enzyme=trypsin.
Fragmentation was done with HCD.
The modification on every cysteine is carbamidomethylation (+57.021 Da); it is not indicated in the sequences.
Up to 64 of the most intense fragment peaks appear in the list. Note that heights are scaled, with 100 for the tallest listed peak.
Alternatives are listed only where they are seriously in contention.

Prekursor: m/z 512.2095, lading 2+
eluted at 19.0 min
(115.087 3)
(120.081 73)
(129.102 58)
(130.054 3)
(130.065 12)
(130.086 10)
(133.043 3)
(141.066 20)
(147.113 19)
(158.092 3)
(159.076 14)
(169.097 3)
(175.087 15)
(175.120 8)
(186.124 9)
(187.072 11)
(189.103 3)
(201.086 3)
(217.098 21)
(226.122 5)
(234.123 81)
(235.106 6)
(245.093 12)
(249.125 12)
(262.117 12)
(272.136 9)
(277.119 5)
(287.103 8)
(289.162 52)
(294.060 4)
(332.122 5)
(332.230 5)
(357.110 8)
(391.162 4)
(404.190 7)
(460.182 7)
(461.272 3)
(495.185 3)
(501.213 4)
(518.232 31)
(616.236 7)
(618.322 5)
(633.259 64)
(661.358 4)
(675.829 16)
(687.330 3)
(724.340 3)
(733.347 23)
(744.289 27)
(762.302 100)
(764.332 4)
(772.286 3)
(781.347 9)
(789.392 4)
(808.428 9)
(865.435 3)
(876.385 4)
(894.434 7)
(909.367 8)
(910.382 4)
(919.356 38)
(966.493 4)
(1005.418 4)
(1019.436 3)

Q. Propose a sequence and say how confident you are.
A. NFEDNDNR
How sure: 0.99

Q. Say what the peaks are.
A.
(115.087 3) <unknown>
(120.081 73) <immonium F>
(129.102 58) <unknown>
(130.054 3) <unknown>
(130.065 12) <unknown>
(130.086 10) <unknown>
(133.043 3) <unknown>
(141.066 20) <unknown>
(147.113 19) <unknown>
(158.092 3) <y1-NH3>
(159.076 14) <unknown>
(169.097 3) <unknown>
(175.087 15) <unknown>
(175.120 8) <y1>
(186.124 9) <unknown>
(187.072 11) <unknown>
(189.103 3) <unknown>
(201.086 3) <unknown>
(217.098 21) <unknown>
(226.122 5) <unknown>
(234.123 81) <a2>
(235.106 6) <unknown>
(245.093 12) <b2-NH3>
(249.125 12) <internal FE-CO>
(262.117 12) <b2>
(272.136 9) <y2-NH3>
(277.119 5) <internal FE>
(287.103 8) <unknown>
(289.162 52) <y2>
(294.060 4) <unknown>
(332.122 5) <unknown>
(332.230 5) <unknown>
(357.110 8) <unknown>
(391.162 4) <b3>
(404.190 7) <y3>
(460.182 7) <unknown>
(461.272 3) <unknown>
(495.185 3) <unknown>
(501.213 4) <unknown>
(518.232 31) <y4>
(616.236 7) <y5-NH3>
(618.322 5) <unknown>
(633.259 64) <y5>
(661.358 4) <unknown>
(675.829 16) <unknown>
(687.330 3) <unknown>
(724.340 3) <unknown>
(733.347 23) <unknown>
(744.289 27) <y6-H2O>
(762.302 100) <y6>
(764.332 4) <unknown>
(772.286 3) <unknown>
(781.347 9) <unknown>
(789.392 4) <unknown>
(808.428 9) <unknown>
(865.435 3) <unknown>
(876.385 4) <unknown>
(894.434 7) <unknown>
(909.367 8) <y7>
(910.382 4) <unknown>
(919.356 38) <unknown>
(966.493 4) <unknown>
(1005.418 4) <unknown>
(1019.436 3) <unknown>

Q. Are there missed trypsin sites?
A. None.

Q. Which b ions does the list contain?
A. b2 and b3.

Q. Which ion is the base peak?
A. m/z 762.302 is due to y6, that is, the last 6 residues (EDNDNR), charge 1+.

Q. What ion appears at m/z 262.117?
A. m/z 262.117 is labelled b2, which refers to the first 2 residues (NF), charge 1+.